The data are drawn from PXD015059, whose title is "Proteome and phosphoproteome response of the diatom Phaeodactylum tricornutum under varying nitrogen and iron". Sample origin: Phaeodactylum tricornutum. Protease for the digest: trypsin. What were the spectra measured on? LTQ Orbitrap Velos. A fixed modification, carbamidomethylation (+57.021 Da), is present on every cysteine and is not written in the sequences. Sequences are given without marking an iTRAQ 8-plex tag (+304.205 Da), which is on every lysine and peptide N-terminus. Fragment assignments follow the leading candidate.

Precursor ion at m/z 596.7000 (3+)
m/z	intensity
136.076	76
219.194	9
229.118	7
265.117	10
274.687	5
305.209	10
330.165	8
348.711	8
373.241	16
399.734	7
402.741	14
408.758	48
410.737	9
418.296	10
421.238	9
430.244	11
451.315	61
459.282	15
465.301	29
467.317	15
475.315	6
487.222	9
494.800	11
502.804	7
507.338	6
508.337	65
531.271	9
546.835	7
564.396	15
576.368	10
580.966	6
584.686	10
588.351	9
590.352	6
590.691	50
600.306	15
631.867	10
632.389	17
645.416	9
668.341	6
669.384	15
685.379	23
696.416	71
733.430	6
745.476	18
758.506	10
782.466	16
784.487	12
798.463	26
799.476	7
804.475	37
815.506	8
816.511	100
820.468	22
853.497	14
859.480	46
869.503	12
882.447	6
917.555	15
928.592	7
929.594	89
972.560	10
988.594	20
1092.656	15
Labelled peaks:
ion	m/z
y1+	451.315
y2+	508.337
y4+	696.416
y4++	348.711
y5+	859.480
y5++	430.244
y6+	972.560
b1+	418.296
b3+	632.389
b4+	745.476
b5+	816.511
b6+	929.594
b7+	1092.656
y5-H2O++	421.238
precursor-H2O+++	590.691
internal-DL	229.118
internal-YT	265.117
immonium Y	136.076
tag ion	305.209
Leading candidate: LVDLAIYTSGK
Estimated confidence: confident
Alternatives: none close
Modified residues: only the fixed ones | Formula: C68[13C]14H138N18[15N]2O23 | Calculated mass: 1787.0654 Da | Precursor error: +7.1 ppm | Backbone bonds with an ion: 8 of 10 | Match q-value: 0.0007 | Source protein: Glyceraldehyde-3-phosphate dehydrogenase (GapC2, Q9M7R3) | Location: 324-334 | Precursor neutral mass: 1787.078 Da | Stretches of unproven order: V2-D3, T8-S9